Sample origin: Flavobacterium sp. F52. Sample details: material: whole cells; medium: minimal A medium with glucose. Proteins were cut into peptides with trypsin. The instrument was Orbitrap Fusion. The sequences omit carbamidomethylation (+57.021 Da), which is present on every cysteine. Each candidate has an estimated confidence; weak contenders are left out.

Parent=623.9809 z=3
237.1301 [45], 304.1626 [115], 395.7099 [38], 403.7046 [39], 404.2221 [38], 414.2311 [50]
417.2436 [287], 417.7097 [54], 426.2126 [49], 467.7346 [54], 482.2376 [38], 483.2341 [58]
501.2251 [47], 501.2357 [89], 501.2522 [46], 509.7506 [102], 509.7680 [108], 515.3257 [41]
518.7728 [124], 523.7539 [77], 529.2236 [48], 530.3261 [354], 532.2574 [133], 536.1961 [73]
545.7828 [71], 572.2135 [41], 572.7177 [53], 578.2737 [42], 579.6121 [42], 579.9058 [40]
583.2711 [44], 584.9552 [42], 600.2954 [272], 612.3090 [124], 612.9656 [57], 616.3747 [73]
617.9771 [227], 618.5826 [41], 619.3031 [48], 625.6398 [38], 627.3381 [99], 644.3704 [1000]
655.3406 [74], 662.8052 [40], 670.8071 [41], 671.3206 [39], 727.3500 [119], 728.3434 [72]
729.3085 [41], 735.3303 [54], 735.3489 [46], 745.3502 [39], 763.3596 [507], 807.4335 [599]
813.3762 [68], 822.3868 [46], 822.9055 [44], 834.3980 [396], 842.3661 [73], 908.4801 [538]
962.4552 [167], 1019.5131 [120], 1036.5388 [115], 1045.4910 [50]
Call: VKADDAYAQTYNIIER
P(correct): 0.75
Not ruled out: VKADDAYAQTYNILER (prob. 0.25)
I/L variants: identical fragment masses.
Precursor neutral mass: 1868.921 Da
Ions assigned, taking the likeliest candidate:
y2	304.1626
y6-NH3++	395.7099
y6++	404.2221
b4	414.2311
y3	417.2436
y8-H2O++	509.7680
y8++	518.7728
y4	530.3261
b10++	532.2574
y9-NH3++	545.7828
b6-NH3	583.2711
b6	600.2954
prec-H2O+++	617.9771
y5-NH3	627.3381
y5	644.3704
b12++	670.8071
b13++	727.3500
b7-H2O	745.3502
b7	763.3596
y6	807.4335
y14-NH3++	813.3762
b8	834.3980
y7	908.4801
b9	962.4552
y8-NH3	1019.5131
y8	1036.5388
b10-H2O	1045.4910